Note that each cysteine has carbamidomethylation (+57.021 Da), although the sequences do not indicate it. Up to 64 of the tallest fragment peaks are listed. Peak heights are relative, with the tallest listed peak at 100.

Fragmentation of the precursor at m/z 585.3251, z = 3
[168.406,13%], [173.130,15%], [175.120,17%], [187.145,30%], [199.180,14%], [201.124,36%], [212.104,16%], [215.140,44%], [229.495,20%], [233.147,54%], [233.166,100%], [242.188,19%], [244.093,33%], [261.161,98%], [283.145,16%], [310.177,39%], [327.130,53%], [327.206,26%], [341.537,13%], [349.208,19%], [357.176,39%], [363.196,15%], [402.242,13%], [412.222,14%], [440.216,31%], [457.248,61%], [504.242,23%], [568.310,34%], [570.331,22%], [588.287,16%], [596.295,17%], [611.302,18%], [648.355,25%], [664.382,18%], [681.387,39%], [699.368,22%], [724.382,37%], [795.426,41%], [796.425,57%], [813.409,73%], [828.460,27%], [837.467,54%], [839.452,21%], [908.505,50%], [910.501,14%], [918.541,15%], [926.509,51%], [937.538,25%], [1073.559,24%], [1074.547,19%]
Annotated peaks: y2 +YK (310.177), y3 +F (457.248), y4 +I (570.331), y5 +E (699.368), y6 +N (813.409), y7 +I (926.509), y8 +F (1073.559), b2 +IK (242.188), b5 +PND (568.310), b6 +I (681.387), b7 +F (828.460), y3-NH3 (440.216), y7-H2O (908.505), b13-H2O++ (795.426), internal PND (327.130), internal INE (357.176), internal FINE (504.242)
Best match: IKPNDIFINEIFYK
Estimated confidence: 99%
Formula: C85H128N18O22; Calculated mass: 1752.9451 Da; Precursor error: +4.8 ppm; Explained intensity: 41%; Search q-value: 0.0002; Precursor neutral mass: 1752.953 Da; Termini: one end was not made by the enzyme; Order not shown by the fragments: I1-K2, P3-D5, Y13-K14

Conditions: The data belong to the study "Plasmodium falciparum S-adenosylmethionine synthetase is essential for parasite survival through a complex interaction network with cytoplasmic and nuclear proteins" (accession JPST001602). Biotin labelling (50 µM); streptavidin bead enrichment; SP3 tryptic digestion; nanoLC on HSS-T3 C18 with a 40-min gradient; Orbitrap Exploris 480 positive-mode DDA Top10; label-free quantification in MaxQuant; three technical replicates. Conditions of this sample: organism: Plasmodium falciparum; strain: NF54; extract: streptavidin pull-down of biotinylated proteins; method: nanoLC-MS/MS Orbitrap Exploris 480 DDA positive mode. Proteins were cut into peptides with trypsin. Ions fragmented via HCD.